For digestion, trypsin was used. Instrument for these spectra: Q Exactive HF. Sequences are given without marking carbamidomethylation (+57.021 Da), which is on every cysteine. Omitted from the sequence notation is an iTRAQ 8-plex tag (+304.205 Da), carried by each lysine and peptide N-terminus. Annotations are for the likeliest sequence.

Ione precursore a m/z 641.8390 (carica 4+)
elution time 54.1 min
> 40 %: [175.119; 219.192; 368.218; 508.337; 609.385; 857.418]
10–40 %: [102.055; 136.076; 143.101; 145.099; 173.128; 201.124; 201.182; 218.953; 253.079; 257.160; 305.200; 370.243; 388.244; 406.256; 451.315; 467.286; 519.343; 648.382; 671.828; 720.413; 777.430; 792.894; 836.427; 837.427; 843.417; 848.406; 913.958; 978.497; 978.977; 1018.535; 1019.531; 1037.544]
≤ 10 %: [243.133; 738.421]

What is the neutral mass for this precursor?
Neutral mass: 2563.327 Da; formula: (m/z − 1.00728) × 4.

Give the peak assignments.
102.06: imm(E), 136.08: imm(Y), 243.13: internal-LE, 305.20: y3²⁺, 406.26: b1, 451.32: y1, 508.34: y2, 519.34: b2, 609.39: y3, 648.38: b3, 671.83: b8²⁺, 720.41: y4-H2O, 738.42: y4, 777.43: b4, 792.89: b10²⁺, 848.41: b11-H2O²⁺, 857.42: b11²⁺, 913.96: b12²⁺, 978.50: b13²⁺

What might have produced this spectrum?
TLEEYMDRIEELETGK [0.99]

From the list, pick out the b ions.
b1, b2, b3, b4, b8, b10, b11, b12 and b13.

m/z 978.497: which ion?
That's b13²⁺ at m/z 978.497, in other words the first 13 residues (TLEEYMDRIEELE), charge 2+.

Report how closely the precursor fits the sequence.
Theory gives m/z 641.8398; the error is then -1.2 ppm.